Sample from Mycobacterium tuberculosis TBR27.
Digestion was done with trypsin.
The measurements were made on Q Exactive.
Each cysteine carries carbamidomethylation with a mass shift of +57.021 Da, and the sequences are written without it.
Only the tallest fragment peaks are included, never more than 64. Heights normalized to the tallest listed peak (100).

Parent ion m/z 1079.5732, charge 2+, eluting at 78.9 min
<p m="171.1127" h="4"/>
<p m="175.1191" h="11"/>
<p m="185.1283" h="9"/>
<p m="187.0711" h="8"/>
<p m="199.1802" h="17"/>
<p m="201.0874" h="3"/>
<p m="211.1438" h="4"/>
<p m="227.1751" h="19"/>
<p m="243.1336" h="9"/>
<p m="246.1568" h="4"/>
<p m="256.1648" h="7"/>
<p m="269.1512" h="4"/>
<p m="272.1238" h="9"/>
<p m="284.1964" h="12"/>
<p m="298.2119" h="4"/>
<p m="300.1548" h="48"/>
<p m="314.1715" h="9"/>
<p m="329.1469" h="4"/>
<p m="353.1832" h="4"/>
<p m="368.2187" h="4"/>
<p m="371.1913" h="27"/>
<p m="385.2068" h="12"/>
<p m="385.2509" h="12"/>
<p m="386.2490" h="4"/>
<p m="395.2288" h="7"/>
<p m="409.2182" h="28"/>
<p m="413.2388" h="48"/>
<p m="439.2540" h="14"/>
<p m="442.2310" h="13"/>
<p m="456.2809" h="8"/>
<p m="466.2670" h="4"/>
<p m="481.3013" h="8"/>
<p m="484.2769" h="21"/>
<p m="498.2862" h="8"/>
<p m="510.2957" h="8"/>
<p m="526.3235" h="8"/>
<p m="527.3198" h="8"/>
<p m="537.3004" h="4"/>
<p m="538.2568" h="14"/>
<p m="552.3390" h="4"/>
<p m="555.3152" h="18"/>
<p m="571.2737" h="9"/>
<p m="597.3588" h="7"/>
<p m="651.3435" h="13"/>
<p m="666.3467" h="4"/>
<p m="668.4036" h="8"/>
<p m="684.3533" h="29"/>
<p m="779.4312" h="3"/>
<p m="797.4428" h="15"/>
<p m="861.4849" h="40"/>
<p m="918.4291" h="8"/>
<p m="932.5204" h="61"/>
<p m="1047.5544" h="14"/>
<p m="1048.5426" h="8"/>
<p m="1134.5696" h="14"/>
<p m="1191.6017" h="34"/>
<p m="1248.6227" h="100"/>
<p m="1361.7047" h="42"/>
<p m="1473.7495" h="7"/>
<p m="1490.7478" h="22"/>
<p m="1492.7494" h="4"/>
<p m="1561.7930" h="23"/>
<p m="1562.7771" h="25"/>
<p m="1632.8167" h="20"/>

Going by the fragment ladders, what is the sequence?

Neutral mass 2157.132 Da (precursor m/z 1079.5732, 2+).

y fragments, read from the C-terminus, starting with one water and one proton (19.018):
y1 175.1191: +156.1013 = R
y2 246.1568: +71.0377 = A
y3 409.2182: +163.0614 = Y
y4 538.2568: +129.0386 = E
y5 651.3435: +113.0867 = L/I
y7 861.4849: +210.1414 = a gap that could be L/I + P
y8 932.5204: +71.0355 = A
y9 1047.5544: +115.0340 = D
y10 1134.5696: +87.0152 = S
y11 1191.6017: +57.0321 = G
y12 1248.6227: +57.0210 = G
y13 1361.7047: +113.0820 = L/I
y14 1490.7478: +129.0431 = E
y15 1561.7930: +71.0452 = A
y16 1632.8167: +71.0237 = A
Spacing between the final y ion and MH+: 525.32 = residues not identified by this step

Stepping through the b ions from the N-terminus, beginning from a proton (1.007):
b2 227.1751: +226.1678 = a mass that would fit L/I + L/I
b3 284.1964: +57.0213 = G
b4 413.2388: +129.0424 = E
b5 526.3235: +113.0847 = L/I
b6 597.3588: +71.0353 = A
b7 668.4036: +71.0448 = A
b8 797.4428: +129.0392 = E

The steps fix [226.1678]GELAAELGGSDA[210.1414]LEYAR, where a mass stands for residues that they leave open. Any L could be I.

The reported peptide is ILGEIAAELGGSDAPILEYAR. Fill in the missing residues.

226.1678 Da is IL, whose residues add up to 226.168.
210.1414 Da is PI, whose residues add up to 210.137.
Peptide mass: 2157.132 Da (calculated).

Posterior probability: 99%
Interpreted peaks: 171.1127 is int(LG), 175.1191 is y1, 185.1283 is int(IA), 187.0711 is int(GE), 199.1802 is a2, 201.0874 is int(AE), 211.1438 is int(PI), 227.1751 is b2, 243.1336 is int(EI), 246.1568 is y2, 256.1648 is int(IAA), 272.1238 is int(AAE), 284.1964 is b3, 300.1548 is int(LGE), 314.1715 is int(EIA), 371.1913 is int(GEIA), 385.2068 is int(EIAA), 385.2509 is a4, 386.2490 is a4 iso1, 395.2288 is b4-18, 409.2182 is y3, 413.2388 is b4, 526.3235 is b5, 538.2568 is y4, 597.3588 is b6, 651.3435 is y5, 668.4036 is b7, 779.4312 is b8-18, 797.4428 is b8, 861.4849 is y7, 932.5204 is y8, 1047.5544 is y9, 1048.5426 is y9 iso1, 1134.5696 is y10, 1191.6017 is y11, 1248.6227 is y12, 1361.7047 is y13, 1490.7478 is y14, 1561.7930 is y15, 1562.7771 is y15 iso1, 1632.8167 is y16